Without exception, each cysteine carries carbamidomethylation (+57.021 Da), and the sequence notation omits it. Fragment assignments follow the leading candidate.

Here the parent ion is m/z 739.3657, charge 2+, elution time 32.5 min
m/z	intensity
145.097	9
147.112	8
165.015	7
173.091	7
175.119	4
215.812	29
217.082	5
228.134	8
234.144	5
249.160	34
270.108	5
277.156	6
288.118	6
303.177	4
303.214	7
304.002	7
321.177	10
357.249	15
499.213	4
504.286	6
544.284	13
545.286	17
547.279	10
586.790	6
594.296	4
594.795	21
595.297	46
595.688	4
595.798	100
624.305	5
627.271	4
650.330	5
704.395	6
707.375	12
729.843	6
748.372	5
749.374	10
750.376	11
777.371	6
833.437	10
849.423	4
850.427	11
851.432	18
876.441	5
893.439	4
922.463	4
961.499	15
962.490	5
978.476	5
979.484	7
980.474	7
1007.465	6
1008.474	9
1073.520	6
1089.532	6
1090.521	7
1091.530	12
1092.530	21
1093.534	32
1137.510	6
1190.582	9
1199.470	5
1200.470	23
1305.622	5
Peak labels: 147.112 [y1], 357.249 [y3], 504.286 [y4], 704.395 [y6], 833.437 [y7], 961.499 [y8], 545.286 [y9²⁺], 595.798 [y10²⁺], 1305.622 [y11], 173.091 [b2], 288.118 [b3], 270.108 [b3-H2O], 499.213 [b5-H2O], 627.271 [b6-H2O], 145.097 [a2]
Match: TADTQQETVM(ox)PLK
P(correct): 99%
Lower-ranked matches: none found
Chemical formula: C61H104N16O24S
Theoretical neutral mass: 1476.7130 Da
Intensity explained: 30%
Bonds covered: 9 of 12
From protein: Caldesmon 1 (CALD1, A0AAA9TRW0)
Residues: 216-228
Organism: Bos taurus
Measured neutral mass: 1476.717 Da

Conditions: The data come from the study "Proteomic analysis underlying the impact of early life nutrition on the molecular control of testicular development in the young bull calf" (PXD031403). The analysed material came from Bos taurus. Experimental condition: material: testes parenchyma. Digested with trypsin. Mass spectrometer Q Exactive, fragmentation HCD.